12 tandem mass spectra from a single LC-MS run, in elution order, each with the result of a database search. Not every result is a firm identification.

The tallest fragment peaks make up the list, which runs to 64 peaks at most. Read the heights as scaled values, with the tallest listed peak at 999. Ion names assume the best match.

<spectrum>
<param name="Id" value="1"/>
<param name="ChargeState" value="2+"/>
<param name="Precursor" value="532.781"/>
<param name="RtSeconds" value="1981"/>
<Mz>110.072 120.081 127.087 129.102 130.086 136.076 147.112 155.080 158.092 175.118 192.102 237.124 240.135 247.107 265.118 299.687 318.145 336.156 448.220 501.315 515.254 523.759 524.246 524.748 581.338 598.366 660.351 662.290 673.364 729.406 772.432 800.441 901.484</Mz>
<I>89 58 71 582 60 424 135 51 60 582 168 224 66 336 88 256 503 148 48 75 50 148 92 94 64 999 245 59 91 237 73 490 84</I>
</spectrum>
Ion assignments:
- 136.08: imm. Y
- 158.09: y1-NH3
- 175.12: y1
- 237.12: a2
- 247.11: b2-H2O
- 265.12: b2
- 299.69: y5++
- 318.15: b3-H2O
- 336.16: b3
- 501.32: y4
- 581.34: y5-NH3
- 598.37: y5
- 729.41: y6
- 800.44: y7
- 901.48: y8
Candidates, best first: {"YTAMPPTKR": "very strong"}
Elemental formula: C47H77N13O13S
Calculated monoisotopic mass: 1063.5485 Da
Backbone bonds with an ion: 6 of 8
Neutral mass: 1063.547 Da

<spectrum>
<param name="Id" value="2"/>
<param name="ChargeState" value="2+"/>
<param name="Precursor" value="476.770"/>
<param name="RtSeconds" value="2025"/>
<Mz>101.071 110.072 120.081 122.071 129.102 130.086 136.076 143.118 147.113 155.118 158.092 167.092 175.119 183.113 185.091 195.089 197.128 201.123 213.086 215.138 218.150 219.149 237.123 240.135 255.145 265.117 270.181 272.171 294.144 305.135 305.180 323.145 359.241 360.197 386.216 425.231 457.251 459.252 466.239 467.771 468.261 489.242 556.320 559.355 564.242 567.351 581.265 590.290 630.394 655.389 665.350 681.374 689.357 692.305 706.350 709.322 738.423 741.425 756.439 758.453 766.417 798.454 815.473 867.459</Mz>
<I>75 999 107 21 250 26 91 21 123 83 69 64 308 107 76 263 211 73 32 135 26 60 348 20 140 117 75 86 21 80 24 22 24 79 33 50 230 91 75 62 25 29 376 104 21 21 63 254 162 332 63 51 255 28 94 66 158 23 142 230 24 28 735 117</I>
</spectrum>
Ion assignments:
- 101.07: imm. Q
- 110.07: imm. H
- 158.09: y1-NH3
- 167.09: a2
- 175.12: y1
- 195.09: b2
- 305.14: b3-H2O
- 323.15: b3
- 359.24: y3
- 468.26: parent-NH3++
- 559.36: y5
- 630.39: y6
- 741.43: y7-NH3
- 758.45: y7
- 798.45: y8-NH3
- 815.47: y8
Candidates, best first: {"HGQASLALR": "very strong"}
Elemental formula: C40H69N15O12
Calculated monoisotopic mass: 951.5250 Da
Backbone bonds with an ion: 6 of 8
Neutral mass: 951.525 Da

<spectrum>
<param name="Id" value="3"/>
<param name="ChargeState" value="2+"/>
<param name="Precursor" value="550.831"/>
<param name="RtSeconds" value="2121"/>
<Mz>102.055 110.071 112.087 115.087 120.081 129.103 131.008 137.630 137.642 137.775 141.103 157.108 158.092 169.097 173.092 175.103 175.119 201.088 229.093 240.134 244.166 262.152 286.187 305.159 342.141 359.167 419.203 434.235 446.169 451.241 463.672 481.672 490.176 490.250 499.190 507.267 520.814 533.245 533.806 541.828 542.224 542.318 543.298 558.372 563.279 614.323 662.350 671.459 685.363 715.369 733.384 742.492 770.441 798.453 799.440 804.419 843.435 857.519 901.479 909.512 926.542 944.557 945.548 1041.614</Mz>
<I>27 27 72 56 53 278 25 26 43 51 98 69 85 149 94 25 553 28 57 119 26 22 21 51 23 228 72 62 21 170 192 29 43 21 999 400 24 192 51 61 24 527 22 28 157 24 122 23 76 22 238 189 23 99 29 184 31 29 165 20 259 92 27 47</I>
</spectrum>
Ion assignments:
- 112.09: imm. R-NH3
- 157.11: y1-H2O
- 158.09: y1-NH3
- 175.12: y1
- 286.19: y2-NH3
- 342.14: b3-NH3
- 359.17: b3
- 541.83: parent-H2O++
- 542.32: parent-NH3++
- 558.37: y5
- 614.32: b6
- 671.46: y6
- 685.36: b7
- 742.49: y7
- 798.45: b8
- 857.52: y8
- 909.51: b9-NH3
- 926.54: b9
- 944.56: y9
Candidates, best first: {"RSDAIAALKR": "very strong"}
Elemental formula: C46H85N17O14
Calculated monoisotopic mass: 1099.6462 Da
Backbone bonds with an ion: 9 of 9
Neutral mass: 1099.647 Da

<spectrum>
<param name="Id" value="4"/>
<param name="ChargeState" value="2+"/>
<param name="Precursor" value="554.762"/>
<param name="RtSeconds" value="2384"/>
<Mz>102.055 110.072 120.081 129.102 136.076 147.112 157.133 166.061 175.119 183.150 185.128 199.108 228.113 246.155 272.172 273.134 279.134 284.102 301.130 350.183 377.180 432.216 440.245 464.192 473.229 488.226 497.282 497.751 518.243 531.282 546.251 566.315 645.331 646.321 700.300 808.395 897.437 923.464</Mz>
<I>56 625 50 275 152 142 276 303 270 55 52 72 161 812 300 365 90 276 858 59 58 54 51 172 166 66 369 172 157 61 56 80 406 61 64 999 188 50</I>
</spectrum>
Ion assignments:
- 110.07: imm. H
- 136.08: imm. Y
- 175.12: y1
- 246.16: y2
- 273.13: a2
- 301.13: b2
- 377.18: int(YNV)
- 432.22: y4
- 464.19: b3
- 473.23: y8++
- 531.28: y5
- 546.25: parent-NH3++
- 645.33: y6
- 808.40: y7
Candidates, best first: {"YHYNVADAR": "very strong"}
Elemental formula: C49H69N15O15
Calculated monoisotopic mass: 1107.5098 Da
Backbone bonds with an ion: 7 of 8
Neutral mass: 1107.509 Da

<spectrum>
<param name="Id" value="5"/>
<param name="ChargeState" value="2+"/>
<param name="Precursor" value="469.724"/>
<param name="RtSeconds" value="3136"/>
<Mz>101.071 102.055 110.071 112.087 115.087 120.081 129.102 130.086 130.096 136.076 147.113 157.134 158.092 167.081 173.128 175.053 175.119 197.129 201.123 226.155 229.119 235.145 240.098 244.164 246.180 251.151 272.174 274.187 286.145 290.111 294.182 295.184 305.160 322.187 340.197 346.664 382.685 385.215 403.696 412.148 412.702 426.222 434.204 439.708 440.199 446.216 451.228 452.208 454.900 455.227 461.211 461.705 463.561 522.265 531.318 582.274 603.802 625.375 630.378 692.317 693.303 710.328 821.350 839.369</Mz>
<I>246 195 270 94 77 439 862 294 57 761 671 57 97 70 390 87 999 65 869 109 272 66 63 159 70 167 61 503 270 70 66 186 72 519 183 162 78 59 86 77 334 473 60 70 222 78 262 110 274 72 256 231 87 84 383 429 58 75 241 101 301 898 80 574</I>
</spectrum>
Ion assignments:
- 101.07: imm. Q
- 102.06: imm. E
- 112.09: imm. R-NH3
- 120.08: imm. F
- 158.09: y1-NH3
- 175.12: y1
- 201.12: a2
- 229.12: b2
- 305.16: y2-NH3
- 322.19: y2
- 346.66: y5-H2O++
- 434.20: y3-NH3
- 451.23: y3
- 461.21: parent-NH3++
- 582.27: y4
- 692.32: y5-H2O
- 693.30: y5-NH3
- 710.33: y5
- 821.35: y6-H2O
- 839.37: y6
Candidates, best first: {"VEQMEFR": "very strong"}
Elemental formula: C40H63N11O13S
Calculated monoisotopic mass: 937.4328 Da
Backbone bonds with an ion: 6 of 6
Neutral mass: 937.433 Da

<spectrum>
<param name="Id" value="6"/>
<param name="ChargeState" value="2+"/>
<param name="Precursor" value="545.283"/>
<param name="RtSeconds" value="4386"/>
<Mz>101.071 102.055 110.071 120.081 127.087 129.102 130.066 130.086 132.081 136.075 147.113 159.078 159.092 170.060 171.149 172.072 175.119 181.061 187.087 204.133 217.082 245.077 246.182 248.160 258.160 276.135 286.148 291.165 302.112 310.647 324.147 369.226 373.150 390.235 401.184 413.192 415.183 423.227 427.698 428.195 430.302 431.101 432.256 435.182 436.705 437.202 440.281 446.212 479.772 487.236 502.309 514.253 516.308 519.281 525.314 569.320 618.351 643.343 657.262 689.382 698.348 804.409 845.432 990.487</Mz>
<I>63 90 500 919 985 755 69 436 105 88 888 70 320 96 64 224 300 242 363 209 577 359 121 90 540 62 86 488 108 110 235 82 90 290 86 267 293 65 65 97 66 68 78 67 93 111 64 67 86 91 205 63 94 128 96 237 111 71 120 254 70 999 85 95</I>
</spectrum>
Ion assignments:
- 102.06: imm. E
- 129.10: y1-H2O
- 130.09: y1-NH3
- 147.11: y1
- 159.09: imm. W
- 204.13: y2
- 258.16: a2
- 291.17: y3
- 373.15: int(WDA)
- 390.24: y4
- 401.18: b3
- 415.18: int(DAVE)
- 487.24: y9-NH3++
- 519.28: y5
- 618.35: y6
- 689.38: y7
- 804.41: y8
- 990.49: y9
Candidates, best first: {"VWDAVEVSGK": "very strong"}
Elemental formula: C49H76N12O16
Calculated monoisotopic mass: 1088.5502 Da
Backbone bonds with an ion: 9 of 9
Neutral mass: 1088.551 Da

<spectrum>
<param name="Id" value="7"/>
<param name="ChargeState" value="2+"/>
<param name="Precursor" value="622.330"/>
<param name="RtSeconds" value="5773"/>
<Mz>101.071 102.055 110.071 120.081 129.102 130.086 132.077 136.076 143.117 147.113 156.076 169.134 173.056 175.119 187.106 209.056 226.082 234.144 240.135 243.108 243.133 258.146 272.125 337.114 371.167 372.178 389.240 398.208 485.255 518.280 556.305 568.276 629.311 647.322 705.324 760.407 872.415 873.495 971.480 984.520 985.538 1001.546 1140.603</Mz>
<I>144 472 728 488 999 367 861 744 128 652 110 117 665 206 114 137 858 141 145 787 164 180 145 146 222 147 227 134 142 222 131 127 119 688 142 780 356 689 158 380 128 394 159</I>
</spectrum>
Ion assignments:
- 101.07: imm. Q
- 102.06: imm. E
- 129.10: y1-H2O
- 130.09: y1-NH3
- 147.11: y1
- 226.08: b2-NH3
- 243.11: b2
- 243.13: int(IE)
- 258.15: y2-H2O
- 371.17: b3
- 372.18: int(IEE)
- 389.24: y3
- 485.26: int(LIEE)
- 518.28: y4
- 556.31: y9-H2O++
- 629.31: y5-H2O
- 647.32: y5
- 760.41: y6
- 873.50: y7
- 984.52: y8-NH3
- 1001.55: y8
Candidates, best first: {"NQQLIEELEK": "very strong"}
Elemental formula: C53H90N14O20
Calculated monoisotopic mass: 1242.6456 Da
Backbone bonds with an ion: 7 of 9
Neutral mass: 1242.645 Da

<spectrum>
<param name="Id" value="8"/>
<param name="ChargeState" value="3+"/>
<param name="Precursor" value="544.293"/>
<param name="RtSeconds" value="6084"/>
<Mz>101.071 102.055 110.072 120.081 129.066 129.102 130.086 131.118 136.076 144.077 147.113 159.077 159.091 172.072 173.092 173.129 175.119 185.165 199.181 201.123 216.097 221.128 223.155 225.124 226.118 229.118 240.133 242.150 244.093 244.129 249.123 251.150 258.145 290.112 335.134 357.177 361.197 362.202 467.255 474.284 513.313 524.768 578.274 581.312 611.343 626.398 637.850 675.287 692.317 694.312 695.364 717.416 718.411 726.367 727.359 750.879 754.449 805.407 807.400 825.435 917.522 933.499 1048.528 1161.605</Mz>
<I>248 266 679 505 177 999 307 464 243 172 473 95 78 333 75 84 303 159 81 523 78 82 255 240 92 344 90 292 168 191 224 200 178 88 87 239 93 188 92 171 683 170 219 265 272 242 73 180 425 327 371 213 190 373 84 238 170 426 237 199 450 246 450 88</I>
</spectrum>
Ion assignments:
- 101.07: imm. Q
- 102.06: imm. E
- 129.10: y1-H2O
- 130.09: y1-NH3
- 147.11: y1
- 173.09: y3-NH3++
- 225.12: b2-NH3
- 242.15: b2
- 258.15: y2-NH3
- 357.18: b3
- 362.20: y3
- 467.26: y8++
- 524.77: y9++
- 578.27: y5
- 581.31: y10++
- 637.85: y11++
- 675.29: y6-NH3
- 692.32: y6
- 695.36: y12++
- 750.88: y13-NH3++
- 805.41: y7
- 933.50: y8
- 1048.53: y9
- 1161.61: y10
Candidates, best first: {"IQDLLDKLNSESQK": "very strong"}
Elemental formula: C69H119N19O26
Calculated monoisotopic mass: 1629.8574 Da
Backbone bonds with an ion: 10 of 13
Neutral mass: 1629.857 Da

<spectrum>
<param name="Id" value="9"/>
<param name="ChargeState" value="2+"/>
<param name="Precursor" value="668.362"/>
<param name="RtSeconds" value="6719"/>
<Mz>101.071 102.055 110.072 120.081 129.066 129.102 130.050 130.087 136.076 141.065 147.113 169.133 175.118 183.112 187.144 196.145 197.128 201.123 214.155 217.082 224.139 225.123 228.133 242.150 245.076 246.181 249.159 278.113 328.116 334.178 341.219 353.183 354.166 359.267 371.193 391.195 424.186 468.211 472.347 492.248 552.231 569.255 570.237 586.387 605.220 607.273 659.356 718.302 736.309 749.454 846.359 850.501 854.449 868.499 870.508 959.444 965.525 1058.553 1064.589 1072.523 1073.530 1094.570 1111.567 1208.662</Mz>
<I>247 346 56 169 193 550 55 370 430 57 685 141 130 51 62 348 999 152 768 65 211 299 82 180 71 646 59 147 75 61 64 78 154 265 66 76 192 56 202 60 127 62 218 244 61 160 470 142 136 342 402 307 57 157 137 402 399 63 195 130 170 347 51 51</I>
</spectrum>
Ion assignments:
- 101.07: a1
- 102.06: imm. E
- 129.10: y1-H2O
- 130.09: y1-NH3
- 136.08: imm. Y
- 147.11: y1
- 214.16: a2
- 217.08: int(DT)
- 224.14: b2-H2O
- 225.12: b2-NH3
- 228.13: int(NL)
- 242.15: b2
- 245.08: int(ED)
- 246.18: y2
- 278.11: int(YN)
- 341.22: int(NLI)
- 353.18: b3-H2O
- 354.17: b3-NH3
- 359.27: y3
- 371.19: b3
- 391.20: int(YNL)
- 468.21: b4-H2O
- 472.35: y4
- 492.25: int(TYNL)
- 569.26: b5-H2O
- 570.24: b5-NH3
- 586.39: y5
- 659.36: parent-H2O++
- 749.45: y6
- 846.36: b7-H2O
- 850.50: y7
- 959.44: b8-H2O
- 965.53: y8
- 1072.52: b9-H2O
- 1073.53: b9-H2O iso1
- 1094.57: y9
Candidates, best first: {"QLEDTYNLIVK": "very strong"}
Elemental formula: C60H98N14O20
Calculated monoisotopic mass: 1334.7082 Da
Backbone bonds with an ion: 9 of 10
Neutral mass: 1334.709 Da

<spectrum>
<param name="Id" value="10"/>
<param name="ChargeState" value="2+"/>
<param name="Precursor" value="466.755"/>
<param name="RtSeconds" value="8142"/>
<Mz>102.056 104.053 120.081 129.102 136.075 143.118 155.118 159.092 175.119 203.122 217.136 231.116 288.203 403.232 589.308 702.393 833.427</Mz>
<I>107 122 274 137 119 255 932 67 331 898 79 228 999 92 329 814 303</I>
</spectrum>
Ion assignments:
- 104.05: imm. M
- 159.09: imm. W
- 175.12: y1
- 203.12: a2
- 231.12: b2
- 288.20: y2
- 403.23: y3
- 589.31: y4
- 702.39: y5
- 833.43: y6
Candidates, best first: {"VMLWDLR": "very strong"}
Elemental formula: C43H69N11O10S
Calculated monoisotopic mass: 931.4950 Da
Backbone bonds with an ion: 6 of 6
Neutral mass: 931.495 Da

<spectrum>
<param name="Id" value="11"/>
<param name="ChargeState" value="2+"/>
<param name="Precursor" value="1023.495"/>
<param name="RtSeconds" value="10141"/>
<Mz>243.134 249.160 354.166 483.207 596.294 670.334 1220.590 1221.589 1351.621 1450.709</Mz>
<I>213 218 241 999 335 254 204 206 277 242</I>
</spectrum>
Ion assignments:
- 243.13: int(EL)
- 354.17: b3
- 483.21: b4
- 596.29: b5
- 670.33: y6
- 1220.59: y11
- 1221.59: y11 iso1
- 1351.62: y12
- 1450.71: y13
Candidates, best first: {"(pyro)-QELEIVMGNEHISFTTSK": "strong"}
Elemental formula: C89H140N22O31S
Calculated monoisotopic mass: 2044.9776 Da
Backbone bonds with an ion: 6 of 17
Neutral mass: 2044.975 Da

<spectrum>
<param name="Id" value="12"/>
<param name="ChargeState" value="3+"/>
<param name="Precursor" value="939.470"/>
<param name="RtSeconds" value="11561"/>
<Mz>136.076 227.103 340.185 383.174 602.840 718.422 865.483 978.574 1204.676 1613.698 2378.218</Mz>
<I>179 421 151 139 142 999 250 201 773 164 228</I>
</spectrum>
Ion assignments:
- 136.08: imm. Y
- 227.10: int(EP)
- 340.19: int(PEL)
- 602.84: y10++
- 718.42: y6
- 865.48: y7
- 978.57: y8
- 1204.68: y10
Candidates, best first: {"LEGLAYSHGAFSSYEPELFPGLIYR": "weak"}
Neutral mass: 2815.388 Da

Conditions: Digestion enzyme: trypsin. MS/MS acquired on Q Exactive.